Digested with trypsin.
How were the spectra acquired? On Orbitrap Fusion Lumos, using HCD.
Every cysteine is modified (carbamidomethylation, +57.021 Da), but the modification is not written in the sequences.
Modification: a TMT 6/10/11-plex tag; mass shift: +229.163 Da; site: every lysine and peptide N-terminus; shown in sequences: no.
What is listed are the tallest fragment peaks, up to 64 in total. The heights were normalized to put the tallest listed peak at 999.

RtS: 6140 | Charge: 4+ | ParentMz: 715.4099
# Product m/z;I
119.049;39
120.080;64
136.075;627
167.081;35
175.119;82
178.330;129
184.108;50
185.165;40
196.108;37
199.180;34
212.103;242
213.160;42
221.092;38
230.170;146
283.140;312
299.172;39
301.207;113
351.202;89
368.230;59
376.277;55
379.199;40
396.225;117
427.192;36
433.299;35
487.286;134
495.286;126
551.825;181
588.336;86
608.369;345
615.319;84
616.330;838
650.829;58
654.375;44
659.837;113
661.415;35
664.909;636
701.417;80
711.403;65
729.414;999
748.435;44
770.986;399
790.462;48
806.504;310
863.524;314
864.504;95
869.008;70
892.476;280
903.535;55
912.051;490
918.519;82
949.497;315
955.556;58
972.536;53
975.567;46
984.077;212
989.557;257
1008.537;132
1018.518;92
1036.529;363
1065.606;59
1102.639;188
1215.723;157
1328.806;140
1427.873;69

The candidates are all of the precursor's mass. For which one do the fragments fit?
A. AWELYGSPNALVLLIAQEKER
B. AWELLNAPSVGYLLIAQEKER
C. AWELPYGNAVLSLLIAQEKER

Option A: AWELYGSPNALVLLIAQEKER.

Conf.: 0.99
Peak assignments: immonium Y at 136.075; y1 at 175.119; int. PN-CO at 184.108; int. LV-CO at 185.165; int. PN at 212.103; int. LV at 213.160; int. YG at 221.092; tag ion at 230.170; int. PNA at 283.140; int. NAL at 299.172; b1 at 301.207; int. PNAL at 396.225; b2 at 487.286; y6 2+ at 495.286; y7 2+ at 551.825; a3 at 588.336; y8 2+ at 608.369; b3 at 616.330; y3 at 661.415; y9 2+ at 664.909; a4 at 701.417; b4-H2O at 711.403; b4 at 729.414; y18 3+ at 748.435; y11 2+ at 770.986; y4 at 790.462; y12 2+ at 806.504; y13 2+ at 863.524; b5 at 892.476; y14-NH3 2+ at 903.535; y14 2+ at 912.051; y5 at 918.519; b6 at 949.497; y6-NH3 at 972.536; y16-NH3 2+ at 975.567; y16 2+ at 984.077; y6 at 989.557; a7 at 1008.537; b7-H2O at 1018.518; b7 at 1036.529; y17 2+ at 1065.606; y7 at 1102.639; y8 at 1215.723; y9 at 1328.806; y10 at 1427.873